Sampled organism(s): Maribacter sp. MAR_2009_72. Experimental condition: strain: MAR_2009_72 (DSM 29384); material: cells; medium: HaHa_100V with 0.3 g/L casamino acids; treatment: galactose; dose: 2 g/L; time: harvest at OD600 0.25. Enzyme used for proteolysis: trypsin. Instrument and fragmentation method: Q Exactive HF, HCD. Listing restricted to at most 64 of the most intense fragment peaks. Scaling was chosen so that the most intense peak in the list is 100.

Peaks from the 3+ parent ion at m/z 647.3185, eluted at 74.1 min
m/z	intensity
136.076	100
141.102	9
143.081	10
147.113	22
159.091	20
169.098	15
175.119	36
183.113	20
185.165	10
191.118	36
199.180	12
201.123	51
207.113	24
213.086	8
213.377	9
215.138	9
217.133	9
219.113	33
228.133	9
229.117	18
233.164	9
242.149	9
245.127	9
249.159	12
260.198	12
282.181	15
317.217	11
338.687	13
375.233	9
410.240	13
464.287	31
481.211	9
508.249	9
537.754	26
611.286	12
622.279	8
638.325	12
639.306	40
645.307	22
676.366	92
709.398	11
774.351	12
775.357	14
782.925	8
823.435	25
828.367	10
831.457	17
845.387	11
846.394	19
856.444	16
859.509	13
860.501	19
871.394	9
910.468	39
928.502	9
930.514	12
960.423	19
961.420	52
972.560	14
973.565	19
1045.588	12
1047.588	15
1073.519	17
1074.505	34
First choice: EVPALQNDYSFPDFGLK
Confidence: confident, 99%
Mods: none
Theoretical neutral mass: 1938.9363 Da
Precursor neutral mass: 1938.934 Da
Residues whose order the peaks leave open: E1-V2, P3-Y9, P12-D13
Explained peaks: 136.08 immonium Y, 676.37 y6, 201.12 a2, 639.31 internal PALQND, 910.47 y8, 464.29 y4, 823.44 y7, 147.11 y1, 229.12 b2, 282.18 internal PAL, 410.24 internal PALQ, 338.69 y6^2, 260.20 y2, 317.22 y3